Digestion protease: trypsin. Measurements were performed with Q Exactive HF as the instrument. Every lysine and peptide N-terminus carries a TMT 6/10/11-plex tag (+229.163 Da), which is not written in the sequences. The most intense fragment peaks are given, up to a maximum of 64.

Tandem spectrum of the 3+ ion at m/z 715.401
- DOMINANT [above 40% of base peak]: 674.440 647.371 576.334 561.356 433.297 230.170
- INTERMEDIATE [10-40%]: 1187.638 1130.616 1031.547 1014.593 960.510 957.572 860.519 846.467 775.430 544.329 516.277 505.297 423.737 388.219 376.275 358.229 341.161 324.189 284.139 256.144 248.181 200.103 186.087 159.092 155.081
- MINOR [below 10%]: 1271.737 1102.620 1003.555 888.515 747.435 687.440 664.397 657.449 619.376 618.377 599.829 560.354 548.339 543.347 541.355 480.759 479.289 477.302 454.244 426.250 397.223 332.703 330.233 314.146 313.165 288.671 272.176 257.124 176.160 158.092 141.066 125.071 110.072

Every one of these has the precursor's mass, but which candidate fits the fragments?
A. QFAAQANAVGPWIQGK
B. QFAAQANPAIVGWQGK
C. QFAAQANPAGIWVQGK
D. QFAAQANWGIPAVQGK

A.

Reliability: 0.99
Marked peaks:
- y3, 561.36
- y2, 433.30
- y4, 674.44
- b3, 576.33
- b4, 647.37
- intact tag, 230.17
- b5, 775.43
- internal-PW, 284.14
- y7, 1014.59
- internal-GPW, 341.16
- b8, 1031.55
- b7, 960.51
- internal-PW-CO, 256.14
- internal-GP, 155.08
- b6, 846.47
- immonium W, 159.09
- y1, 376.28
- b2, 505.30
- y6, 957.57
- y3-NH3, 544.33
- b1, 358.23
- internal-AN, 186.09
- b10, 1187.64
- b9, 1130.62
- y5, 860.52
- internal-AQ, 200.10
- a5, 747.44
- y6++, 479.29
- a8, 1003.56
- internal-GPWI, 454.24
- y3-H2O, 543.35
- internal-QAN, 314.15
- internal-PWI, 397.22
- a4, 619.38
- internal-AN-CO, 158.09
- a1, 330.23
- a3, 548.34
- internal-ANA, 257.12
- a9, 1102.62
- a2, 477.30